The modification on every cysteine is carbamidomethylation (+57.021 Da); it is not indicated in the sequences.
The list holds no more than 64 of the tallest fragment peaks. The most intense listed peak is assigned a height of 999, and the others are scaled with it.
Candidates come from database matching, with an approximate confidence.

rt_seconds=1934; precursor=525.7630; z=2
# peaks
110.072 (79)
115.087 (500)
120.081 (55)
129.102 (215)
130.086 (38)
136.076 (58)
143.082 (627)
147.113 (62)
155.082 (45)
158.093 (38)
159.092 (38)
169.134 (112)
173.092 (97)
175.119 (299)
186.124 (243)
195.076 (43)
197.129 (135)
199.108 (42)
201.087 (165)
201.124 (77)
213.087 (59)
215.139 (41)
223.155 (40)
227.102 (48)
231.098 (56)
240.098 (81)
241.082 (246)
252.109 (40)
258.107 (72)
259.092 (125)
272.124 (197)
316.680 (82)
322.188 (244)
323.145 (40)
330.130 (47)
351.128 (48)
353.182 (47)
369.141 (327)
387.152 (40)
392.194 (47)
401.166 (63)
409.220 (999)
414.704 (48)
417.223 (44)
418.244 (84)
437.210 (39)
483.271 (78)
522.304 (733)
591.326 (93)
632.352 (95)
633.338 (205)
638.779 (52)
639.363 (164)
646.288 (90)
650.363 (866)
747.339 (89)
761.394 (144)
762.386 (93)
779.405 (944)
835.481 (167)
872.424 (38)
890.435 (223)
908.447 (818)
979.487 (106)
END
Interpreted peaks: 175.119 -> y1, 322.188 -> y2, 409.220 -> y3, 522.304 -> y4, 650.363 -> y5, 779.405 -> y6, 908.447 -> y7, 979.487 -> y8, 143.082 -> b2, 272.124 -> b3, 401.166 -> b4, 158.093 -> y1-NH3, 392.194 -> y3-NH3, 632.352 -> y5-H2O, 633.338 -> y5-NH3, 316.680 -> y5-H2O 2+, 761.394 -> y6-H2O, 762.386 -> y6-NH3, 890.435 -> y7-H2O, 115.087 -> a2, 173.092 -> int. AE-CO, 201.087 -> int. AE, 201.124 -> int. LS, 231.098 -> int. EE-CO, 240.098 -> int. EQ-H2O, 241.082 -> int. EE-H2O, 258.107 -> int. EQ, 259.092 -> int. EE, 330.130 -> int. AEE, 369.141 -> int. EEQ-H2O, 387.152 -> int. EEQ, 120.081 -> immonium F
Best hit: AAEEQLSFR
Reliability: almost certain
Modifications: none
Formula: C45H71N13O16
Mass error: -2.6 ppm
Explained intensity: 78%
Bonds covered: 8 of 8
Protein: T-cell surface glycoprotein CD1e, membrane-associated (CD1E, P15812)
Location: 30-38
Precursor neutral mass: 1049.511 Da

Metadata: The biological material was derived from Homo sapiens. Tandem mass spectra were obtained by HCD.